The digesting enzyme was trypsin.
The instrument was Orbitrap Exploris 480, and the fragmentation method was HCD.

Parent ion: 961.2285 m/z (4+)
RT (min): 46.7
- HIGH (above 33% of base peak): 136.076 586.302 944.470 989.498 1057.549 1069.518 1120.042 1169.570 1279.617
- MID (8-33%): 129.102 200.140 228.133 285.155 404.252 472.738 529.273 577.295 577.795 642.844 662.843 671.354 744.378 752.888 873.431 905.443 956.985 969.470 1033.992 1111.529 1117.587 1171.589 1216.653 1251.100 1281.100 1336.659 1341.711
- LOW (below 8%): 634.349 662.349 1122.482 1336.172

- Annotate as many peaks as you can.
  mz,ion
129.10,y1-H2O+
136.08,imm(Y)
200.14,internal IN-CO
228.13,internal IN
285.16,internal NLG
404.25,y4+
472.74,b9++
529.27,b10++
577.30,b11-H2O++
577.80,b11-NH3++
586.30,b11++
634.35,y6+
642.84,b12++
662.35,b13-H2O++
662.84,b13-NH3++
671.35,b13++
744.38,b7+
752.89,b14++
873.43,b8+
905.44,y15++
944.47,b9+
956.99,precursor-NH3++++
969.47,y16++
989.50,y9+
1033.99,y17++
1057.55,b10+
1069.52,y18++
1111.53,y19-NH3++
1117.59,y10+
1120.04,y19++
1169.57,y20++
1171.59,b11+
1216.65,y11+
1251.10,y21++
1279.62,y22++
1336.17,y23++
1341.71,b13+

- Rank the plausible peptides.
  * NGTTLKEEAINLGYVTAEQYDEWVKPEEMVGSLK	high

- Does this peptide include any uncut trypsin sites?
  1, located after K6.